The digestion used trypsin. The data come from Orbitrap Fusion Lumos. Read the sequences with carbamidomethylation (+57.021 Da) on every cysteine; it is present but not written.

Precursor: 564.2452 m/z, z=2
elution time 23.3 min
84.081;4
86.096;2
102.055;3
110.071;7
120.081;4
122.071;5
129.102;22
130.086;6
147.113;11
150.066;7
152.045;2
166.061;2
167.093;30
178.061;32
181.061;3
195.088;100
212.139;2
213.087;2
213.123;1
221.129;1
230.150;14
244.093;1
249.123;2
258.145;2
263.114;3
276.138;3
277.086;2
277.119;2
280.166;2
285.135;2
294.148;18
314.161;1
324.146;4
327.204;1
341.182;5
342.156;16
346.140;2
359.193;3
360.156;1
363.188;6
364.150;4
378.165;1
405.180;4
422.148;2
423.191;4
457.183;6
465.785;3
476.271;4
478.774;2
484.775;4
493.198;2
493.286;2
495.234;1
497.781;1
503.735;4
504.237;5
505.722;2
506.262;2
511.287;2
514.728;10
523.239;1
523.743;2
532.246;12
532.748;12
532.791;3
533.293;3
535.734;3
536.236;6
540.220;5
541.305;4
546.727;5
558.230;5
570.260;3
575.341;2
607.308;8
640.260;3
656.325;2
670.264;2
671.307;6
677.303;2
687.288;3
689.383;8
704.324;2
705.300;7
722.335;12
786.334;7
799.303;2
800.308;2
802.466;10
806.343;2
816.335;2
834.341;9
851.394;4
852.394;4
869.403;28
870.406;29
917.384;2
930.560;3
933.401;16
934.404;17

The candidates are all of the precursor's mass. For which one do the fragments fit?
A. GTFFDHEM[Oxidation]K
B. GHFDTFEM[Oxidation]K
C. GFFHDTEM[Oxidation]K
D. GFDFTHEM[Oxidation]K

B: GHFDTFEM[Oxidation]K. Matched b and y ion counts: 6 for A, 14 for B, 6 for C and 6 for D.

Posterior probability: 99%
Explained peaks: imm K-NH3 84.08; imm E 102.06; imm H 110.07; imm F 120.08; y1-H2O 129.10; y1-NH3 130.09; y1 147.11; a2 167.09; b2 195.09; TF-CO internal 221.13; y2-CH4SO 230.15; TF internal 249.12; y2-H2O 276.14; EM[Oxidation] internal 277.09; y2-NH3 277.12; HF internal 285.14; y2 294.15; a3 314.16; b3-H2O 324.15; b3 342.16; FDT-H2O internal 346.14; y3-CH4SO 359.19; TFE-H2O internal 360.16; FDT internal 364.15; TFE internal 378.17; y3-H2O 405.18; y3 423.19; b4 457.18; y8-CH4SO^2 503.74; y4-CH4SO 506.26; precursor-CH4SO^2 532.25; precursor-CH4SO^2 iso1 532.75; y8^2 535.73; b5-H2O 540.22; b5 558.23; y4 570.26; y5-CH4SO 607.31; y5 671.31; a6 677.30; b6-H2O 687.29; b6 705.30; y6-CH4SO 722.34; y6 786.33; a7 806.34; b7-H2O 816.34; b7 834.34; y7-CH4SO 869.40; y7-CH4SO iso1 870.41; b8-CH4SO 917.38; y7 933.40; y7 iso1 934.40